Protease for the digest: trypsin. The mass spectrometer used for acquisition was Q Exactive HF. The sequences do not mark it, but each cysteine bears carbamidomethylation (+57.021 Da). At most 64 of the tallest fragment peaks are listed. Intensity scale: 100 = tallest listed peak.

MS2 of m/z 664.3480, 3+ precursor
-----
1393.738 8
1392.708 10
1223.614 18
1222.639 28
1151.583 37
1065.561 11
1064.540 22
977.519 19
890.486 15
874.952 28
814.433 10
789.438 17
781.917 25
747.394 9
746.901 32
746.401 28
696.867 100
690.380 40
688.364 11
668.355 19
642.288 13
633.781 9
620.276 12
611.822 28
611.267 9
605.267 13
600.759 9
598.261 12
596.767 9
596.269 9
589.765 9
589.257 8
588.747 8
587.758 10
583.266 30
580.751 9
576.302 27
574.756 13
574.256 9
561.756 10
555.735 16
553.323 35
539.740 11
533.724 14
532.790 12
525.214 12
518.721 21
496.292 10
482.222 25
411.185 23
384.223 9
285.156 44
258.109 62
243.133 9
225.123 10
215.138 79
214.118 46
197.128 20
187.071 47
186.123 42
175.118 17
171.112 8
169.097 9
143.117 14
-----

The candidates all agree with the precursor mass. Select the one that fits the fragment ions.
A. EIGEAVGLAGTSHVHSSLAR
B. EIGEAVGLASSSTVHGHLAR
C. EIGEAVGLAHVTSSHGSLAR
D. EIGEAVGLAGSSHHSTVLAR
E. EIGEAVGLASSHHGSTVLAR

EIGEAVGLASSSTVHGHLAR, option B.

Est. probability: 99%
Annotated peaks:
int. IG-28: 143.117
int. IG: 171.112
y1: 175.118
int. GE: 187.071
a2: 215.138
b2-18: 225.123
b2: 243.133
int. GEA: 258.109
b4-18: 411.185
b5-18: 482.222
y4: 496.292
y10^2: 532.790
y5: 553.323
y11^2: 576.302
y12^2: 611.822
y13^2: 668.355
y14-17^2: 688.364
y6: 690.380
y14^2: 696.867
y15^2: 746.401
y15^2 isotope: 746.901
y16^2: 781.917
y7: 789.438
y18^2: 874.952
y8: 890.486
y9: 977.519
y10: 1064.540
y11: 1151.583
y12: 1222.639
y14: 1392.708